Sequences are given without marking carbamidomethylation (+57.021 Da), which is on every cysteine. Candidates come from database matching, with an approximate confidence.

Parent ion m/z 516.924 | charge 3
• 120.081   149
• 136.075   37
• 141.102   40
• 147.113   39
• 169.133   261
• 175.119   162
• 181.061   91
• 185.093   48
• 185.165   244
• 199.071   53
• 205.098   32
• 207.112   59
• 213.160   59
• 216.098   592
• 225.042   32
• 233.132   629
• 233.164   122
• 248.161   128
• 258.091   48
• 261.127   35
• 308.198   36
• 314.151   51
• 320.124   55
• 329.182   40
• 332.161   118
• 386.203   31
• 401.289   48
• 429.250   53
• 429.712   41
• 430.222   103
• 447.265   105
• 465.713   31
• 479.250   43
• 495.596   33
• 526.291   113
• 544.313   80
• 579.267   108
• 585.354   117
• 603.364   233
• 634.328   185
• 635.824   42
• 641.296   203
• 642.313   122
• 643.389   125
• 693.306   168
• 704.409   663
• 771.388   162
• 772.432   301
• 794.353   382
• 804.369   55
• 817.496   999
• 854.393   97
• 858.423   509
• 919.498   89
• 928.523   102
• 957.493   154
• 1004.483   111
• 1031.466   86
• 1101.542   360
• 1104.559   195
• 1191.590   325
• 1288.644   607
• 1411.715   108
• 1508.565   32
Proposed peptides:
  M(ox)LPSFVSHSVWSR - 99%
Mods: oxidation on M1
Intensity explained: 38%
Bond coverage: 9 of 12
Protein match: Acyl-CoA synthetase family member 3, mitochondrial (LOC113494291, A0A7E5VJJ2)
Measured neutral mass: 1547.750 Da
Order not shown by the fragments: M1-L2, S9-V10, W11-S12
Fragment assignments: {"y1": 175.119, "y5": 634.328, "y6": 771.388, "y6 2+": 386.203, "y7": 858.423, "y7 2+": 429.712, "y8": 957.493, "y8 2+": 479.250, "y9": 1104.559, "y10": 1191.590, "y11": 1288.644, "b2": 261.127, "b10": 1101.542, "y3-H2O": 430.222, "y11-H2O 2+": 635.824, "a2": 233.132, "prec-CH4SO 3+": 495.596, "internal-PSF-H2O": 314.151, "internal-PSF": 332.161, "immonium F": 120.081}

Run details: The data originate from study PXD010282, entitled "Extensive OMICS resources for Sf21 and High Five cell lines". Species listed for the study: Spodoptera frugiperda and Trichoplusia ni. Sample details: strain: High Five; material: cells; extract: tryptic peptides, high pH reversed-phase prefractionated; method: MaxQuant Andromeda peak list, HCD FTMS. Proteolytic enzyme: trypsin. Multiply charged fragments may be listed at their singly charged m/z, since the data were charge-deconvoluted.